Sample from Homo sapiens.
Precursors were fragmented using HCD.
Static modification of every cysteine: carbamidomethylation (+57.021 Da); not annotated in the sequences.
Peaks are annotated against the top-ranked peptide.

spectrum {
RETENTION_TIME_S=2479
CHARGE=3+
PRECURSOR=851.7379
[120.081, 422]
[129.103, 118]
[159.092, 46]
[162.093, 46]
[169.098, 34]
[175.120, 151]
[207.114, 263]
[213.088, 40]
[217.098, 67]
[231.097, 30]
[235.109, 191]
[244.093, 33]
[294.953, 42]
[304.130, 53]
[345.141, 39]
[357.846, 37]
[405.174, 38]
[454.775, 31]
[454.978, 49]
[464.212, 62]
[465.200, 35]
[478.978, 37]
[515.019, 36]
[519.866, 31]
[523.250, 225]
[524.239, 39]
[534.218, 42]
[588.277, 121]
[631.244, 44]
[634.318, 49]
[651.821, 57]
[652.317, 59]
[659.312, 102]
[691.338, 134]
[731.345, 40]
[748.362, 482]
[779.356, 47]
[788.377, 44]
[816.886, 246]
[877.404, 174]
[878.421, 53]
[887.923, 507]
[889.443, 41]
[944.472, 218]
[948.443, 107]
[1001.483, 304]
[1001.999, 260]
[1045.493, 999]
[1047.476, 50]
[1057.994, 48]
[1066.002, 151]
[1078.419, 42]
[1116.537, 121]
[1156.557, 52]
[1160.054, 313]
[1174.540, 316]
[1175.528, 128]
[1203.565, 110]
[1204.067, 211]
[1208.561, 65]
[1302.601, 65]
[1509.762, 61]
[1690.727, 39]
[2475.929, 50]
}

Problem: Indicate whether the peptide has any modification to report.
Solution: No, none to report.

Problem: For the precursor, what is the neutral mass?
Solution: Taking the proton mass 1.00728 off the m/z and then multiplying by 3 gives 2552.192 Da.

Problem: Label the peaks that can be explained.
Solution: y1 (175.12) | y4 (464.21) | y6 (634.32) | y7 (691.34) | y8 (748.36) | y9 (877.40) | y10 (948.44) | y11 (1045.49) | y11 2+ (523.25) | y12 (1174.54) | y13 2+ (651.82) | y15 2+ (788.38) | y16 2+ (816.89) | y18 2+ (887.92) | y19 2+ (944.47) | y20 2+ (1001.48) | y21 2+ (1066.00) | y22 2+ (1116.54) | y23 2+ (1160.05) | y24 2+ (1203.57) | b2 (235.11) | b7 (779.36) | b2-H2O (217.10) | b3-H2O (304.13) | b4-H2O (405.17) | b5-H2O (534.22) | b11-H2O (1047.48) | a2 (207.11) | internal PA (169.10) | internal TE-H2O (213.09) | internal TE (231.10) | internal EN (244.09) | internal TEN (345.14) | immonium F (120.08) | immonium W (159.09) | y13 2+ 13C (652.32) | y24 2+ 13C (1204.07)

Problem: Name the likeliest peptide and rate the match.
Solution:
#1 FSSTENLAAGSWKEPAEGGGLSSDR, confident, 99%

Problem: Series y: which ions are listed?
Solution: y1, y4, y6, y7, y8, y9, y10, y11, y12, y13, y15, y16, y18, y19, y20, y21, y22, y23 and y24.

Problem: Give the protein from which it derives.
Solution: Rab11 family-interacting protein 1 (RAB11FIP1, Q6WKZ4), residues 355 to 379.

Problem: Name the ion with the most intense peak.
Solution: The peak at m/z 1045.493 belongs to y11, i.e. the last 11 residues (PAEGGGLSSDR), charge 1+.